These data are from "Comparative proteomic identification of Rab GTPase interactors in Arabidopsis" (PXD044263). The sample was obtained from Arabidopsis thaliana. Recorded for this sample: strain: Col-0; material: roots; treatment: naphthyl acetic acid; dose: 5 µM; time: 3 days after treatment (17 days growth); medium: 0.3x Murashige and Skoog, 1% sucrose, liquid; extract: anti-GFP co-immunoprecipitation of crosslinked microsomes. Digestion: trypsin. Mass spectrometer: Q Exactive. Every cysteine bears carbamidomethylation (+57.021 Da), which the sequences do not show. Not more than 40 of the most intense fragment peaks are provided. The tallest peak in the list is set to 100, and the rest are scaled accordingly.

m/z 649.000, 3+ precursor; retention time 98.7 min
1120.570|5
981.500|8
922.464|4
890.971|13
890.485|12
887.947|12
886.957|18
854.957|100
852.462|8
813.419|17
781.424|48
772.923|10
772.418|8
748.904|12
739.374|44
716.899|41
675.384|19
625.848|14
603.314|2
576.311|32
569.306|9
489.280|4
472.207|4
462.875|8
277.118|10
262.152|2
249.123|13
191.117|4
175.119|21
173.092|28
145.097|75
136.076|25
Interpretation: TAFEM[Oxidation]VIREIYSNISR
Reliability: 99%
Modified residues: oxidation on M5
Elemental formula: C85H137N23O27S
Identified fragments: y1 at 175.119, y2 at 262.152, y4 at 489.280, y5 at 576.311, y6 at 739.374, y7 at 852.462, y8 at 981.500, y9^2 at 569.306, y10^2 at 625.848, y11^2 at 675.384, y12^2 at 748.904, y13^2 at 813.419, y14^2 at 886.957, y15^2 at 922.464, b2 at 173.092, y9-NH3 at 1120.570, y12-CH4SO^2 at 716.899, y13-CH4SO^2 at 781.424, y14-CH4SO^2 at 854.957, a2 at 145.097, internal FE-CO at 249.123, internal FE at 277.118, imm. Y at 136.076